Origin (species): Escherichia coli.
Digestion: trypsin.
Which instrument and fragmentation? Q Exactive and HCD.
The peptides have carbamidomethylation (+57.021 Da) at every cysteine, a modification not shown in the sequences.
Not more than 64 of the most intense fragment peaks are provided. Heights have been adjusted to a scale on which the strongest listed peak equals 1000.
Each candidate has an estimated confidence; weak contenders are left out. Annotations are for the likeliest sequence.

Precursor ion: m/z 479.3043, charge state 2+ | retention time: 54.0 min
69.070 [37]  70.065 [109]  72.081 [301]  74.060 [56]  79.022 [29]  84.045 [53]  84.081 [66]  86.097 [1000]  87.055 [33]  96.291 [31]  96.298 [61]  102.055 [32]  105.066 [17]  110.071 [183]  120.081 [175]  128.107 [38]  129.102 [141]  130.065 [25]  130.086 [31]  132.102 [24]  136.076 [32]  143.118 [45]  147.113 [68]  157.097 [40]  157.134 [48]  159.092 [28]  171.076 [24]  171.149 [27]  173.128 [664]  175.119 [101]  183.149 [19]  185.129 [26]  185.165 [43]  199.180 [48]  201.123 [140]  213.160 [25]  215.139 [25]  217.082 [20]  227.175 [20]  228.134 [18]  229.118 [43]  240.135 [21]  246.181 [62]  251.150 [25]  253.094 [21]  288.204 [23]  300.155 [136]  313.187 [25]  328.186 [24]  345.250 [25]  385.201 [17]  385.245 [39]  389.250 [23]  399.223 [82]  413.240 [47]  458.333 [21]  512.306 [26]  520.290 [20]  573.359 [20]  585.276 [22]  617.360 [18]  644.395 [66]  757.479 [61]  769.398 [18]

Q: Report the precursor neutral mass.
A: 956.594 Da = 2 × (m/z − 1.00728).

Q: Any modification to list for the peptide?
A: Modifications to report: none.

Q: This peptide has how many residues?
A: 9 residues long.

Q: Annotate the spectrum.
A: [(147.113, "y1"), (246.181, "y2"), (345.250, "y3"), (458.333, "y4"), (573.359, "y5"), (644.395, "y6"), (757.479, "y7"), (201.123, "b2"), (385.245, "b4"), (129.102, "y1-18"), (130.086, "y1-17"), (173.128, "a2"), (157.134, "internal IA-28"), (185.129, "internal IA"), (185.165, "internal IV-28"), (199.180, "internal II-28"), (213.160, "internal IV"), (227.175, "internal II"), (229.118, "internal DI"), (300.155, "internal IAD"), (328.186, "internal DIV"), (399.223, "internal ADIV"), (413.240, "internal IIAD"), (72.081, "Imm-V"), (84.081, "Imm-K-17"), (86.097, "Imm-L/I")]

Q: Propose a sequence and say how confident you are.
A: SIIADIVVK - 99%